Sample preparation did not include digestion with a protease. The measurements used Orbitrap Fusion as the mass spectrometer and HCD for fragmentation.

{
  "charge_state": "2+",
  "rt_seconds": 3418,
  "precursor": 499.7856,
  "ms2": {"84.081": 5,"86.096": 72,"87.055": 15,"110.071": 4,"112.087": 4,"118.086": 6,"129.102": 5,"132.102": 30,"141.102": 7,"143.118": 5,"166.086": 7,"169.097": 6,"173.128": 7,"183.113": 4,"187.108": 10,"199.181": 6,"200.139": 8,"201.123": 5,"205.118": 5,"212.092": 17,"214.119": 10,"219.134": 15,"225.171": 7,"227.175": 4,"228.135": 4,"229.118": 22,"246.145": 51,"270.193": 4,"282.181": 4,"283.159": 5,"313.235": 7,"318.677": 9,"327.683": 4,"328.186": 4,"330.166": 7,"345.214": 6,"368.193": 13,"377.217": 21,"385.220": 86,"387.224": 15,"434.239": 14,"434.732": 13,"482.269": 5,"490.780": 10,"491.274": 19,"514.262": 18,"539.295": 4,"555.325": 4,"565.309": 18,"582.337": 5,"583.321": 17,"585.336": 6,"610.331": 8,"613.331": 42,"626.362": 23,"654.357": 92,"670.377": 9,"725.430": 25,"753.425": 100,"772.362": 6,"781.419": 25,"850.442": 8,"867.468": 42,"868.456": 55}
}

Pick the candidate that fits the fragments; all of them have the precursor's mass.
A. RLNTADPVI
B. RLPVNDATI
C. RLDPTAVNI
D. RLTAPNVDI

Choice C, RLDPTAVNI.

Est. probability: 0.99
Fragment assignments:
- imm L/I, 86.096
- imm N, 87.055
- imm R-NH3, 112.087
- y1, 132.102
- int VN, 214.119
- y2-H2O, 228.135
- y2-NH3, 229.118
- y2, 246.145
- b2, 270.193
- b5-H2O++, 283.159
- b6-H2O++, 318.677
- b6++, 327.683
- y3-NH3, 328.186
- y3, 345.214
- b3-NH3, 368.193
- b7++, 377.217
- b3, 385.220
- b8++, 434.239
- b4, 482.269
- precursor-H2O++, 490.780
- precursor-NH3++, 491.274
- a5, 555.325
- b5-H2O, 565.309
- b5, 583.321
- a6, 626.362
- b6, 654.357
- a7, 725.430
- b7, 753.425
- b8-NH3, 850.442
- b8, 867.468